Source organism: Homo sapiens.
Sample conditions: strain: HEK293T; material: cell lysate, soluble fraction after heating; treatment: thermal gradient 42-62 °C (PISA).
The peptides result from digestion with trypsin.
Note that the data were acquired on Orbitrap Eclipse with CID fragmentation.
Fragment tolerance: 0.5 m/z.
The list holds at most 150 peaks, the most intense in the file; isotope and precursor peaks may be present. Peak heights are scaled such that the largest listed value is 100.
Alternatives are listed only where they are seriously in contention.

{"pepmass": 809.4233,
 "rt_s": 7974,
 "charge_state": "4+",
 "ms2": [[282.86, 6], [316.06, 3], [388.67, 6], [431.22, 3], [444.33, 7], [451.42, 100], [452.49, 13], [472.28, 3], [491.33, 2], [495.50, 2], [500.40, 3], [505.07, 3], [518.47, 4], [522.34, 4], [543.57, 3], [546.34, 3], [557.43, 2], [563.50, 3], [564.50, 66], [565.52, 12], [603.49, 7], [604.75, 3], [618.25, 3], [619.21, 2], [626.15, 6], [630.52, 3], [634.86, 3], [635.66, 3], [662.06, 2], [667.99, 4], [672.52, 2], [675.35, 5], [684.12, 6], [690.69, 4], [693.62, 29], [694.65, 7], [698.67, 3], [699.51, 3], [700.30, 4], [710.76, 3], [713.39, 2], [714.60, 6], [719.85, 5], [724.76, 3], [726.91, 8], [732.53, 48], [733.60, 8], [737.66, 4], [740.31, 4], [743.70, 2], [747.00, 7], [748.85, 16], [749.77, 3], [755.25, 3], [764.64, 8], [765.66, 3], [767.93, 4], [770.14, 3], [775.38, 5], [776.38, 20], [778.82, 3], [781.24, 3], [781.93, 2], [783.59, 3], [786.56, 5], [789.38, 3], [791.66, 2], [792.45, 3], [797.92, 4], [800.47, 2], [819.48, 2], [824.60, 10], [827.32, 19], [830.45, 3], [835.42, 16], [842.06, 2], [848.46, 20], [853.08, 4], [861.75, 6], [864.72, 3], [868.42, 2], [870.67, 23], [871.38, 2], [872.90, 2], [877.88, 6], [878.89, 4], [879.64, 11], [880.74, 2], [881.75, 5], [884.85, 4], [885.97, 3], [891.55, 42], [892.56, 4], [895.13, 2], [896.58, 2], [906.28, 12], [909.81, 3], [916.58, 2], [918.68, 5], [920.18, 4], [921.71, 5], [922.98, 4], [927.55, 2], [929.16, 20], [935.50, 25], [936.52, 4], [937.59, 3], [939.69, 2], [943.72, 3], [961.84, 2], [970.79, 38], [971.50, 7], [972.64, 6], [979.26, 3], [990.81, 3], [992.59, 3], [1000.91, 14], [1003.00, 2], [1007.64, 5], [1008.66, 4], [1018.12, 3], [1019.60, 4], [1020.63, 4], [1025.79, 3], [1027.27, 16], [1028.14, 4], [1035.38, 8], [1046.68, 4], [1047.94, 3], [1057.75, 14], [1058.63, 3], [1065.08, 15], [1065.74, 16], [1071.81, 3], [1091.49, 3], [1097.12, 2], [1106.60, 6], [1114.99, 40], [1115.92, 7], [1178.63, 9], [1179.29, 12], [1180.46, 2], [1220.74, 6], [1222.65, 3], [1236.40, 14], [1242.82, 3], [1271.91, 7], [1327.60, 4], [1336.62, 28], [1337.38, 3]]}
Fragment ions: 451.42 y1; 564.50 y2; 693.62 y3; 764.64 y4; 879.64 y5; 748.85 y10²⁺; 726.91 y13³⁺; 835.42 y16³⁺; 603.49 b6; 732.53 b7; 1057.75 b10; 1220.74 b11; 827.32 b12²⁺; 870.67 b13²⁺; 1000.91 b15²⁺; 1065.08 b16²⁺; 1114.99 b17²⁺; 1178.63 b18²⁺; 1236.40 b19²⁺; 1336.62 b21²⁺; 452.49 y1 isotope; 565.52 y2 isotope; 694.65 y3 isotope; 733.60 b7 isotope; 765.66 y4 isotope; 880.74 y5 isotope; 1058.63 b10 isotope
Matches: {"ITSGPFEPDLYK[+304.2071]SEMEVQDAELK[+304.2071]": "near certain"}
Molecular formula: C132[13C]14H230N28[15N]4O47S
Calculated monoisotopic mass: 3233.6663 Da
Matched intensity: 46%
Organism: Homo sapiens
Precursor neutral mass: 3233.664 Da
Residues whose order the peaks leave open: I1-F6, P8-L10, E14-M15